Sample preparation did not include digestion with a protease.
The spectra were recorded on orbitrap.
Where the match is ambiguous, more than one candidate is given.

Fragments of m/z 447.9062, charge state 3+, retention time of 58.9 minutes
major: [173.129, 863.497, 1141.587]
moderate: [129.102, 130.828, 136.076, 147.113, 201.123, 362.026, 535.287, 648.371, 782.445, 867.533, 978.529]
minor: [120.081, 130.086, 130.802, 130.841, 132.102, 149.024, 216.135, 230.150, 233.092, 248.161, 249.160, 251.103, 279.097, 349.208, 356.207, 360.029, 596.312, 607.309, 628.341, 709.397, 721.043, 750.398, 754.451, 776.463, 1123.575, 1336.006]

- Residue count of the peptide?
  11 residues in total.

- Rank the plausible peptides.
  SLYDSKIWTTK
Estimated probability: 0.99

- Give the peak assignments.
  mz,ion
129.102,y1-H2O
130.086,y1-NH3
136.076,immonium Y
147.113,y1
173.129,a2
201.123,b2
216.135,internal-SK
230.150,y2-H2O
248.161,y2
251.103,internal-YD-CO
279.097,internal-YD
349.208,y3
535.287,y4
648.371,y5
776.463,y6
863.497,y7
978.529,y8
1123.575,y9-H2O
1141.587,y9

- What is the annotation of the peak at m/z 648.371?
  Identity of m/z 648.371: y5 - the last 5 residues (IWTTK), charge 1+.

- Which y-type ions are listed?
  y1, y2, y3, y4, y5, y6, y7, y8 and y9.